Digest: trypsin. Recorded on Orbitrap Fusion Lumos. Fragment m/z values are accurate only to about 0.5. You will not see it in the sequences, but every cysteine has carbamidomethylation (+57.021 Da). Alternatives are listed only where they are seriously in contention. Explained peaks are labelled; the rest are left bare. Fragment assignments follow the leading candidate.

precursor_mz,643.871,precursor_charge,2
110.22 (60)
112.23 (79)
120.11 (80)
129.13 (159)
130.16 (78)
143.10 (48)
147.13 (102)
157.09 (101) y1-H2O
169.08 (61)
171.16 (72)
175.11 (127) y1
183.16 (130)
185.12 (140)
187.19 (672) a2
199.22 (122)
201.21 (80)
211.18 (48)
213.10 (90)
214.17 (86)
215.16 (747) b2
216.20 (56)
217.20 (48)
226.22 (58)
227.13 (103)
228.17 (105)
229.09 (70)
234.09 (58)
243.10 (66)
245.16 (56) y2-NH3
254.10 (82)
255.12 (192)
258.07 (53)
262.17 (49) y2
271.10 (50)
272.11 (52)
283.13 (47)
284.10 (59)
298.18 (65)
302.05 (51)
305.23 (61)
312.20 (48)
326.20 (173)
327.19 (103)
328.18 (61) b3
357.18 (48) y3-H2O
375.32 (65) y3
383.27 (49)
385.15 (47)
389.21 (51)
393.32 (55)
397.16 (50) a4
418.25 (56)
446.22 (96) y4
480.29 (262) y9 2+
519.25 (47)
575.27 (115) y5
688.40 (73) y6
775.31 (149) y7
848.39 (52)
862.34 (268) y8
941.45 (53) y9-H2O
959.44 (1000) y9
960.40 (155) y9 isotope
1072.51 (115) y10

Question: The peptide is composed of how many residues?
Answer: Its length is 12 residues.

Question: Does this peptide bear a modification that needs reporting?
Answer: Nope.

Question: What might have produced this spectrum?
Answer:
#1 TLLPSSLEALSR - 99%

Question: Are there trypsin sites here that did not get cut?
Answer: No, none.